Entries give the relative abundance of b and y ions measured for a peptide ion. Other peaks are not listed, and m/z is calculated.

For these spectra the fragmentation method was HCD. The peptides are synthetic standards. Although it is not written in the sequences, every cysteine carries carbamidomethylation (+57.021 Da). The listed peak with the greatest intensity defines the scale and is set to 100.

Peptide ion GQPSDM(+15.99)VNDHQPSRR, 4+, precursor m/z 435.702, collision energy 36
175.1190 35 y1
186.0873 31 b2
258.1561 4 y4(2+)
260.8123 2 y6(3+)
322.1854 5 y5(2+)
390.7148 100 y6(2+)
448.2283 7 y7(2+)
505.2498 18 y8(2+)
515.3049 25 y4
554.7839 21 y9(2+)
628.3016 6 y10(2+)
643.3634 4 y5
685.8151 3 y11(2+)
729.3311 11 y12(2+)
780.4224 6 y6

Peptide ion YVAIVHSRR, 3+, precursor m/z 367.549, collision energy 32
175.1190 61 y1
263.1390 6 b2
278.1591 17 y4(2+)
327.6934 25 y5(2+)
384.2354 14 y6(2+)
418.2521 8 y3
419.7539 100 y7(2+)
469.2881 27 y8(2+)
555.3110 10 y4
654.3794 6 y5

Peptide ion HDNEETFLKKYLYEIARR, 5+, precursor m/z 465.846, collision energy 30
175.1190 13 y1
248.5930 2 b4(2+)
253.0931 31 b2
258.1743 19 y4(2+)
307.5153 1 y7(3+)
322.6956 6 y5(2+)
361.8697 2 y8(3+)
363.6381 4 b6(2+)
367.1360 44 b3
402.2572 5 y3
404.2272 50 y6(2+)
404.5680 4 y9(3+)
447.2664 24 y10(3+)
460.7693 41 y7(2+)
484.9610 55 y11(3+)
496.1786 100 b4
515.3412 5 y4
533.9838 88 y12(3+)
542.3009 64 y8(2+)
567.6664 96 y13(3+)
606.3484 98 y9(2+)
610.6806 15 y14(3+)
625.2213 32 b5
670.3959 72 y10(2+)
726.2689 5 b6
726.9379 44 y11(2+)
800.4721 6 y12(2+)
807.4471 2 y6
873.3373 2 b7

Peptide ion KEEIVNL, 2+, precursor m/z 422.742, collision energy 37
132.1019 100 y1
246.1448 21 y2
258.1448 49 b2
387.1874 52 b3
500.2715 93 b4
599.3399 11 b5
713.3828 3 b6

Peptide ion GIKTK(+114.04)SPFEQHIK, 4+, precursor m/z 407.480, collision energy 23
147.1128 5 y1
171.1128 10 b2
260.1969 4 y2
263.1608 2 y4(2+)
300.1642 7 y7(3+)
321.7003 8 b5(2+)
329.1749 1 y8(3+)
365.2163 5 b6(2+)
397.2558 3 y3
400.2554 1 b4
401.2163 5 y6(2+)
409.8875 2 y9(3+)
443.5701 10 y10(3+)
449.7427 51 y7(2+)
486.2684 100 y11(3+)
487.2769 4 b8(2+)
493.2587 34 y8(2+)
494.2684 5 b12(3+)
523.9631 10 y12(3+)
525.3143 5 y4
642.3933 1 b5
654.3569 12 y5
664.8515 3 y10(2+)
684.3569 1 b11(2+)
729.4254 1 b6
801.4254 9 y6
898.4781 2 y7

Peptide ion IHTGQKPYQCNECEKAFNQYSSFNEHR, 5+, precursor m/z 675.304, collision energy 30
156.5926 2 y2(2+)
175.1190 14 y1
251.1503 71 b2
278.1353 5 y4(2+)
312.1779 22 y2
351.6695 13 y5(2+)
352.1979 8 b3
395.1855 12 y6(2+)
438.7016 14 y7(2+)
441.2205 14 y3
520.2332 7 y8(2+)
527.2775 4 b9(2+)
537.2780 6 b5
555.2634 44 y4
607.2928 2 b10(2+)
641.2840 3 y10(2+)
648.9612 6 b16(3+)
664.3142 6 b11(2+)
665.3729 4 b6
697.9840 10 b17(3+)
702.3318 34 y5
714.8182 3 y11(2+)
720.6448 2 y17(3+)
728.8355 6 b12(2+)
735.9984 18 b18(3+)
750.3367 7 y12(2+)
778.6845 12 b19(3+)
789.3638 69 y6
808.8508 4 b13(2+)
814.3842 2 y13(2+)
873.3721 11 b14(2+)
876.3959 100 y7
903.3799 5 y21(3+)
958.9208 4 y15(2+)
1023.4421 2 y16(2+)
1039.4592 18 y8
1041.4542 4 y25(3+)
1167.5178 2 y9

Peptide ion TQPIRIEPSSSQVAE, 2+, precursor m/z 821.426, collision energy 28
148.0604 13 y1
219.0975 22 y2
230.1135 100 b2
318.1660 12 y3
327.1663 1 b3
440.2504 1 b4
446.2245 3 y4
533.2566 2 y5
555.3011 4 b10(2+)
596.3515 8 b5
598.8171 9 b11(2+)
662.8464 63 b12(2+)
706.8726 15 y13(2+)
709.4355 10 b6
712.3806 53 b13(2+)
747.8992 16 b14(2+)
804.3734 28 y8
838.4781 72 b7
933.4160 2 y9
935.5309 2 b8
1022.5629 9 b9
1109.5950 12 b10
1196.6270 16 b11
1202.6012 4 y11
1324.6855 31 b12
1412.7380 40 y13
1423.7540 9 b13

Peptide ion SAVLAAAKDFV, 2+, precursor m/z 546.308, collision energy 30
118.0863 100 y1
159.0764 37 b2
258.1448 89 b3
265.1547 4 y2
371.2289 14 b4
414.2347 2 b9(2+)
417.7396 2 y8(2+)
442.2660 11 b5
508.2766 19 y4
513.3031 4 b6
579.3137 24 y5
650.3508 44 y6
721.3879 76 y7
827.4622 23 b9
834.4720 43 y8
933.5404 6 y9
974.5306 9 b10

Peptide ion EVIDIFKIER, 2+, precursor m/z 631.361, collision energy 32
175.1190 22 y1
229.1183 67 b2
304.1616 7 y2
342.2024 7 b3
346.7081 4 y5(2+)
403.2502 19 y6(2+)
417.2456 19 y3
457.2293 19 b4
460.7636 26 y7(2+)
517.3057 48 y8(2+)
545.3406 37 y4
566.8398 11 y9(2+)
692.4090 85 y5
805.4930 44 y6
920.5200 100 y7
1033.6040 70 y8

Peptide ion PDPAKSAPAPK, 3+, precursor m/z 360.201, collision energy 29
147.1128 14 y1
206.6314 24 y4(2+)
213.0870 52 b2
242.1499 3 y5(2+)
244.1656 100 y2
298.6556 4 b6(2+)
310.1397 6 b3
315.2027 11 y3
334.1741 6 b7(2+)
349.7134 5 y7(2+)
381.1768 12 b4
382.7005 4 b8(2+)
385.2320 6 y8(2+)
412.2554 34 y4
418.2191 3 b9(2+)
433.7584 42 y9(2+)
483.2926 9 y5
491.2718 10 y10(2+)
509.2718 3 b5
570.3246 23 y6
667.3409 4 b7
698.4196 15 y7
769.4567 13 y8

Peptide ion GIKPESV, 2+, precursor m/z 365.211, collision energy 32
118.0863 18 y1
171.1128 5 b2
205.1183 14 y2
299.2078 2 b3
334.1609 4 y3
396.2605 2 b4
431.2137 100 y4
525.3031 4 b5
559.3086 9 y5
612.3351 8 b6

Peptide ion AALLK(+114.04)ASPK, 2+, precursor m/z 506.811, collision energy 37
143.0815 37 b2
147.1128 13 y1
244.1656 61 y2
256.1656 41 b3
322.6899 2 y5(2+)
331.1976 52 y3
369.2496 3 b4
379.2320 13 y6(2+)
385.2320 4 b7(2+)
402.2347 48 y4
435.7740 9 y7(2+)
611.3875 2 b5
644.3726 100 y5
682.4246 1 b6
757.4567 94 y6
870.5407 35 y7
941.5778 6 y8

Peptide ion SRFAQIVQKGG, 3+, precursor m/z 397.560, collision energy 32
195.1108 5 y4(2+)
231.6266 3 b4(2+)
244.1404 41 b2
261.1557 3 y3
295.6559 4 b5(2+)
389.2143 77 y4
391.2088 44 b3
462.2459 86 b4
488.2827 84 y5
590.3045 100 b5
601.3668 26 y6
703.3886 15 b6
802.4570 9 b7

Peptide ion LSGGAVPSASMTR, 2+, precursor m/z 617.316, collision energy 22
201.1234 5 b2
375.1842 2 y7(2+)
386.2034 11 b5
485.2718 34 b6
517.2584 3 y11(2+)
560.7744 3 y12(2+)
652.3083 2 y6
749.3610 100 y7
848.4294 13 y8
919.4666 2 y9
1033.5095 6 y11
1120.5415 2 y12